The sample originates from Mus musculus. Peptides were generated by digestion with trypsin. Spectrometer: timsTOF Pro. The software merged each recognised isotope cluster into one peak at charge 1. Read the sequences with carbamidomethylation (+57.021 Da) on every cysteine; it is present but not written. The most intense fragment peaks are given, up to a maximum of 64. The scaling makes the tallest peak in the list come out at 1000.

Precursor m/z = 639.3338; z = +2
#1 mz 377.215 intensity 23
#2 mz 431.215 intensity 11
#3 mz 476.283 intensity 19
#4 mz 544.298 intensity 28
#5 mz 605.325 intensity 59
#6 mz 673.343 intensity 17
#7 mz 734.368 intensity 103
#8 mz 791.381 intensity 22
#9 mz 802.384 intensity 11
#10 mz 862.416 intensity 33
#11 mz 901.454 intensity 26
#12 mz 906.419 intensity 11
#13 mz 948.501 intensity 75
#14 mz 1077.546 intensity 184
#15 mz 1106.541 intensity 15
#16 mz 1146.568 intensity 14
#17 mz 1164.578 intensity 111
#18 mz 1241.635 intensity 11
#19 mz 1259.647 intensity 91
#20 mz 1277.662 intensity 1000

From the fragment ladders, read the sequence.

The neutral mass of the precursor (m/z 639.3338, 2+) is 1276.653 Da.

y series (read from the C-terminus; start 19.018, water plus a proton):
y? 377.215: +358.197 = an unread stretch
y? 476.283: +99.068 = V
y? 605.325: +129.042 = E
y? 734.368: +129.043 = E
y? 948.501: +214.133 = a gap, perhaps L/I + T
y? 1077.546: +129.045 = E
y? 1164.578: +87.032 = S
Subtract the last y ion from the whole peptide (MH+): 113.08 = L/I

Take a proton (1.007) as the start and read the b series from the N-terminus:
b? 544.298: +543.291 = an unread stretch
b? 673.343: +129.045 = E
b? 802.384: +129.041 = E
b? 901.454: +99.070 = V
From the final b ion to the whole peptide (MH+ minus water): 358.20 = an unread stretch

Putting the steps together: LSE<gap 214.133>EEV<gap 358.197>. This is not a full sequence. Read L as L or I.

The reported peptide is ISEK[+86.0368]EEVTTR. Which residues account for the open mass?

214.133 Da is K[+86.0368], whose residues add up to 214.132.
358.197 Da is TTR, whose residues add up to 358.196.
Its calculated mass is 1276.651 Da, and the precursor gives 1276.653.

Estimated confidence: fairly confident, 90%
Explained peaks: 377.215 y3, 431.215 SEK[+86.0368] internal, 476.283 y4, 544.298 b4, 605.325 y5, 673.343 b5, 734.368 y6, 802.384 b6, 901.454 b7, 948.501 y7, 1077.546 y8, 1146.568 y9-H2O, 1164.578 y9, 1277.662 precursor